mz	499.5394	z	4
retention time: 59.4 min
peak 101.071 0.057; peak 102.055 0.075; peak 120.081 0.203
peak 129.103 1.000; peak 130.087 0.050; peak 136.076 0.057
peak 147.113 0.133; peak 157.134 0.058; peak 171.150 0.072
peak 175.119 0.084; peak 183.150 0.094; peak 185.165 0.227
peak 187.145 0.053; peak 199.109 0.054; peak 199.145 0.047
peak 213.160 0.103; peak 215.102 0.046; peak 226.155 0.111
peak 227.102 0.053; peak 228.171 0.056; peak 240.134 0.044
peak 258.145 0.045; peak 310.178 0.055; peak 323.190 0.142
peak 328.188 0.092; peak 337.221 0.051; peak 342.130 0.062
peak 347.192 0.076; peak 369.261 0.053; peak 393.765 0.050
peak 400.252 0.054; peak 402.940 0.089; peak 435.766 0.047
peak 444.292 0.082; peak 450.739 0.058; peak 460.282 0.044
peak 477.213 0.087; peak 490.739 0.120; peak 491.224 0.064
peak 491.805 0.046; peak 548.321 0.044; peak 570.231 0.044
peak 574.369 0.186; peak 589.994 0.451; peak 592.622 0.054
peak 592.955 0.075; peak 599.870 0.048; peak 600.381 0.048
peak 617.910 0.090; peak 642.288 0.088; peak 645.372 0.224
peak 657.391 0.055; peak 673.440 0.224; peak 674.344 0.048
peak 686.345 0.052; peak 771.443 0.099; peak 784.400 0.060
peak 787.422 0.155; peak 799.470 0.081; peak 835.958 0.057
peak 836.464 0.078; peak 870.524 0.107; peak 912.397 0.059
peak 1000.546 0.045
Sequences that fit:
- KVPEDLDSKLPKPYLPR, probability 99%
Mods: none | Molecular formula: C92H151N23O26 | Precursor mass error: +4.2 ppm | Explained intensity: 27% | Bonds covered: 9 of 16 | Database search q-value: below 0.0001 | Residues whose order the peaks leave open: K1-V2, D5-L6, S8-L10, P11-K12, Y14-P16
Ion assignments:
- 175.119: y1
- 548.321: y4
- 645.372: y5
- 323.190: y5²⁺
- 870.524: y7
- 435.766: y7²⁺
- 599.870: y10²⁺
- 400.252: y10³⁺
- 657.391: y11²⁺
- 771.443: y13²⁺
- 835.958: y14²⁺
- 589.994: y15³⁺
- 228.171: b2
- 342.130: PED internal
- 102.055: E immonium
- 136.076: Y immonium
- 836.464: y14²⁺ iso1

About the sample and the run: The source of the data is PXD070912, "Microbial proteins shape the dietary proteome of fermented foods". Sample conditions: material: tempeh; extract: SDS lysate, S-Trap tryptic peptides. Proteins were subjected to digestion with trypsin. Instrument: Orbitrap Exploris 480, HCD.